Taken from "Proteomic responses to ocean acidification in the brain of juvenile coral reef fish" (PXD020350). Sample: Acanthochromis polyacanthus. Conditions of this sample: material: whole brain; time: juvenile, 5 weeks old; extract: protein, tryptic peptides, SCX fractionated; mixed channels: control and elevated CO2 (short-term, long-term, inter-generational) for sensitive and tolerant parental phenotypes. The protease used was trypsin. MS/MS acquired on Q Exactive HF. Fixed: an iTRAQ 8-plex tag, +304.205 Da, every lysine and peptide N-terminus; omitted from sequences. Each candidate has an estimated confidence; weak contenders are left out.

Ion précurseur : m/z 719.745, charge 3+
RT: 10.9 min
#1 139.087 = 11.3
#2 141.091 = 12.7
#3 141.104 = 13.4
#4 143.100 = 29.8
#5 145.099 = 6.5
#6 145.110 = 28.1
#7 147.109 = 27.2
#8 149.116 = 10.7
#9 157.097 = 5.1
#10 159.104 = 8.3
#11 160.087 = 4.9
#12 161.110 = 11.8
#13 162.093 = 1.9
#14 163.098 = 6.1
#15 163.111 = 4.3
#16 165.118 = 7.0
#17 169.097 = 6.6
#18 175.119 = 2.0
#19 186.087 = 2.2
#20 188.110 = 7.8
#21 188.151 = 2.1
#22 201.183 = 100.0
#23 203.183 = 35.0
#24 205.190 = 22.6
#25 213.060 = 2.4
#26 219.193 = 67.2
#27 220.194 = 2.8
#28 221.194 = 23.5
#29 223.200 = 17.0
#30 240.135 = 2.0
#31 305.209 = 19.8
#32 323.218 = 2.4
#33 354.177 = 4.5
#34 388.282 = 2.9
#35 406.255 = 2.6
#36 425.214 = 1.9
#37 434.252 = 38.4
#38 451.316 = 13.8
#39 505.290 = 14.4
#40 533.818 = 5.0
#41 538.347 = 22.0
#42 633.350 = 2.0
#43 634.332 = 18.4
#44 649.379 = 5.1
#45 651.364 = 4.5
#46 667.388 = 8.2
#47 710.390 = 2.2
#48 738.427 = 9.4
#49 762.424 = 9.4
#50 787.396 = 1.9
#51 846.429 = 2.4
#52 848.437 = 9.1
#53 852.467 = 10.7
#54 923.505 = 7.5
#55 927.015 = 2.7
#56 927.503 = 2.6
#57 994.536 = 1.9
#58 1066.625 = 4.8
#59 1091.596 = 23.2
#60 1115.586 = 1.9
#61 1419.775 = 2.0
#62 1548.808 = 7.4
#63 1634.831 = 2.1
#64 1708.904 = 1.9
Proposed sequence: EAEKPAANAESK
Estimated probability: 0.99
Elemental formula: C72[13C]21H157N24[15N]3O30; Intensity explained: 28%; Protein match: Brain abundant membrane attached signal protein 1 (A0A3Q1H150); Protein positions: 83-94; Protein's organism: Acanthochromis polyacanthus; Observed mass: 2156.213 Da; Residues the ladder does not order: none
Interpreted peaks:
#1 139.087 = 11.3 ?
#2 141.091 = 12.7 ?
#3 141.104 = 13.4 ?
#4 143.100 = 29.8 ?
#5 145.099 = 6.5 ?
#6 145.110 = 28.1 ?
#7 147.109 = 27.2 ?
#8 149.116 = 10.7 ?
#9 157.097 = 5.1 ?
#10 159.104 = 8.3 ?
#11 160.087 = 4.9 ?
#12 161.110 = 11.8 ?
#13 162.093 = 1.9 ?
#14 163.098 = 6.1 ?
#15 163.111 = 4.3 ?
#16 165.118 = 7.0 ?
#17 169.097 = 6.6 ?
#18 175.119 = 2.0 ?
#19 186.087 = 2.2 ?
#20 188.110 = 7.8 ?
#21 188.151 = 2.1 ?
#22 201.183 = 100.0 ?
#23 203.183 = 35.0 ?
#24 205.190 = 22.6 ?
#25 213.060 = 2.4 ?
#26 219.193 = 67.2 ?
#27 220.194 = 2.8 ?
#28 221.194 = 23.5 ?
#29 223.200 = 17.0 ?
#30 240.135 = 2.0 internal PAA
#31 305.209 = 19.8 whole tag
#32 323.218 = 2.4 ?
#33 354.177 = 4.5 internal PAAN
#34 388.282 = 2.9 ?
#35 406.255 = 2.6 a1
#36 425.214 = 1.9 internal PAANA
#37 434.252 = 38.4 b1
#38 451.316 = 13.8 y1
#39 505.290 = 14.4 b2
#40 533.818 = 5.0 b4(2+)
#41 538.347 = 22.0 y2
#42 633.350 = 2.0 ?
#43 634.332 = 18.4 b3
#44 649.379 = 5.1 y3-H2O
#45 651.364 = 4.5 ?
#46 667.388 = 8.2 y3
#47 710.390 = 2.2 ?
#48 738.427 = 9.4 y4
#49 762.424 = 9.4 ?
#50 787.396 = 1.9 ?
#51 846.429 = 2.4 ?
#52 848.437 = 9.1 ?
#53 852.467 = 10.7 y5
#54 923.505 = 7.5 y6
#55 927.015 = 2.7 ?
#56 927.503 = 2.6 ?
#57 994.536 = 1.9 y7
#58 1066.625 = 4.8 b4
#59 1091.596 = 23.2 y8
#60 1115.586 = 1.9 ?
#61 1419.775 = 2.0 ?
#62 1548.808 = 7.4 ?
#63 1634.831 = 2.1 ?
#64 1708.904 = 1.9 ?